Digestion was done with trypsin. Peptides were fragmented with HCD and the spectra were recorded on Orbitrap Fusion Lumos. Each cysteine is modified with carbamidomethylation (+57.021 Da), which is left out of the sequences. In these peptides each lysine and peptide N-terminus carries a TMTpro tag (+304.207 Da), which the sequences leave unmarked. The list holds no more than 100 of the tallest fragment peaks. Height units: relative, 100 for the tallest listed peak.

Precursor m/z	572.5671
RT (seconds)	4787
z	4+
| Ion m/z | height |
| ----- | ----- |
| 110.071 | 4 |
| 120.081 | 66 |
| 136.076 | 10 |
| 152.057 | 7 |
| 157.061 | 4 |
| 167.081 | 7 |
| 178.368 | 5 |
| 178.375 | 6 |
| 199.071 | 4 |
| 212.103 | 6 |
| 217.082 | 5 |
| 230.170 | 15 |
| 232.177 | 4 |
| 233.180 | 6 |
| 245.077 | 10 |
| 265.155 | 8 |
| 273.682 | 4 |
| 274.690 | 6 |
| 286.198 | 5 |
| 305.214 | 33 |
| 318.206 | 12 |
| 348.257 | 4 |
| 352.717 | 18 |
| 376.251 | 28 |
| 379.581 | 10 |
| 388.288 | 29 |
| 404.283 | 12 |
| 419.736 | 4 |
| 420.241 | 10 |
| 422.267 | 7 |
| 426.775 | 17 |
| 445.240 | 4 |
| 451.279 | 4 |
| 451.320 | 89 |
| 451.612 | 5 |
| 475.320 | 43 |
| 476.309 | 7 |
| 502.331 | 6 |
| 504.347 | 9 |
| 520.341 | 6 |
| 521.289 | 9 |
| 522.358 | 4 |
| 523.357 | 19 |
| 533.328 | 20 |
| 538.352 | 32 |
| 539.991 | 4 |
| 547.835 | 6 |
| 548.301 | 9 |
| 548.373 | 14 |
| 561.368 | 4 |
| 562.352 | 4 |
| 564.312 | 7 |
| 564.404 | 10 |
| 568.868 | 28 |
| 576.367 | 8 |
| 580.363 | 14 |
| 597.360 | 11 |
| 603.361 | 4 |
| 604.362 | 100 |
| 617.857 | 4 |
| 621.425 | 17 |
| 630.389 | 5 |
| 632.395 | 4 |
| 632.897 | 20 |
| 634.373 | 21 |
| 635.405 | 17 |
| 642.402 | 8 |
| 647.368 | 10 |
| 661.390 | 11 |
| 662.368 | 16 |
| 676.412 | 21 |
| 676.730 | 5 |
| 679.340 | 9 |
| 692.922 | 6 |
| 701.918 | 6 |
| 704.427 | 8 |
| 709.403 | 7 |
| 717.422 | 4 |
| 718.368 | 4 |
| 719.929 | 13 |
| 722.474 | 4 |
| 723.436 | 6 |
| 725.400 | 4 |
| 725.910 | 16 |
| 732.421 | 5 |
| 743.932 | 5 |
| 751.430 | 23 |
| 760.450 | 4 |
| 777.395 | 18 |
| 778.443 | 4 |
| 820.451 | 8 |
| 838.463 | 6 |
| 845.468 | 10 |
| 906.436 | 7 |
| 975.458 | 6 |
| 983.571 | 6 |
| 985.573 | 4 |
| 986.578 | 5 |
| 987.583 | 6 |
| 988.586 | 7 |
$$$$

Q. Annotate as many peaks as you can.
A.
mz,ion
451.320,y1 +K
538.352,y2 +S
635.405,y3 +P
318.206,y3^2
617.857,y5^2 +KS(ph)
725.400,y8^2 +SGA
376.251,b1 +A
475.320,b2 +V
604.362,b3 +E
751.430,b4 +F
838.463,b5 +S
520.341,y2-H2O
704.427,y4-H3PO4
352.717,y4-H3PO4^2
568.868,y5-H3PO4^2
632.897,y7-H3PO4^2
676.412,y8-H3PO4^2
719.929,y9-H3PO4^2
820.451,b5-H2O
348.257,a1
576.367,a3
723.436,a4
504.347,int AK
561.368,int GAK
120.081,Imm-F
305.214,tag ion

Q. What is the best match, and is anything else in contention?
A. AVEFSSGAKS(ph)PSK
ID confidence: 99%

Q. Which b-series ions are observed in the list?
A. b1, b2, b3, b4 and b5.

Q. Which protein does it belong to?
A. Adenomatous polyposis coli protein (Apc, Q61315), residues 1350 to 1362.